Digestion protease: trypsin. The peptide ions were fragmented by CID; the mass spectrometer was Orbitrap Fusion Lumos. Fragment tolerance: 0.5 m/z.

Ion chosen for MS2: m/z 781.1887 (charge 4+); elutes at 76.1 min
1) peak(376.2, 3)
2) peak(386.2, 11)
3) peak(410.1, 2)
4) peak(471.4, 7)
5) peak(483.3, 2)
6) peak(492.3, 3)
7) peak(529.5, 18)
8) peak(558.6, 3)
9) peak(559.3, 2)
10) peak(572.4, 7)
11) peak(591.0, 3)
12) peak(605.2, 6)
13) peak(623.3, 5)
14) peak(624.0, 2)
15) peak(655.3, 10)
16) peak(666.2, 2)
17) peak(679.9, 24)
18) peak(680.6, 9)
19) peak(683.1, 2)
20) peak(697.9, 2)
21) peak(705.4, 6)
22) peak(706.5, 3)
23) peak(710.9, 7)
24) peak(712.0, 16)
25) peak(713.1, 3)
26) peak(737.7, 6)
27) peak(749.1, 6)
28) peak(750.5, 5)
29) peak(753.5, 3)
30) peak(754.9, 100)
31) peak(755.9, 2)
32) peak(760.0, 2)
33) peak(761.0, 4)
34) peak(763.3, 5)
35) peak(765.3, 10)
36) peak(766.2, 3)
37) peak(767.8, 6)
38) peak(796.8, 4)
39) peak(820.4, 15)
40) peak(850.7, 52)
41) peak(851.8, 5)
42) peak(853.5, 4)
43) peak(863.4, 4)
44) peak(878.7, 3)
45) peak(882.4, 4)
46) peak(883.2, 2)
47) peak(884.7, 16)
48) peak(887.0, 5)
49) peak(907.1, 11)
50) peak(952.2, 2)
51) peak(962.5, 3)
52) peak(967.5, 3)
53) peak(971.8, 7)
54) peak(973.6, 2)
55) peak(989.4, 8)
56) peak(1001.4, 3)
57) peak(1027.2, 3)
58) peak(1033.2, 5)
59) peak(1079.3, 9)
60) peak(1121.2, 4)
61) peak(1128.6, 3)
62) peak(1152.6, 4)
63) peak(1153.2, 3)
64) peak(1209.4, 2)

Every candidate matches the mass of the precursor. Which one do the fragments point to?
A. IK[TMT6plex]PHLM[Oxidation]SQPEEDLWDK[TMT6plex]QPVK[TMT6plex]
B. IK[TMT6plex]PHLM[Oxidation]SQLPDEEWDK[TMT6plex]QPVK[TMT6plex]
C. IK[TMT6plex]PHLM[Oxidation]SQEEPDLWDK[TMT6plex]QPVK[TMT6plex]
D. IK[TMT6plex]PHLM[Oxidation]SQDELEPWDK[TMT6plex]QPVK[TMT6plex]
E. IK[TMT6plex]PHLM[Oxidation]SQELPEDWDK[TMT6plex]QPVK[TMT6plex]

Answer: E (IK[TMT6plex]PHLM[Oxidation]SQELPEDWDK[TMT6plex]QPVK[TMT6plex]).

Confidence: 0.99
Identified fragments: y(10)²⁺ 850.7, y(7)²⁺ 679.9, y(5)²⁺ 529.5, y(18)³⁺ 884.7, b(10)²⁺ 712.0, y(11)²⁺ 907.1, b(9)²⁺ 655.3, y(14)²⁺ 1079.3, b(2) 471.4, y(12)²⁺ 971.8, y(3) 572.4, b(4) 705.4, b(15)²⁺ 1033.2, b(13)²⁺ 882.4, y(1) 376.2, b(4) iso1 706.5, y(16)²⁺ 1209.4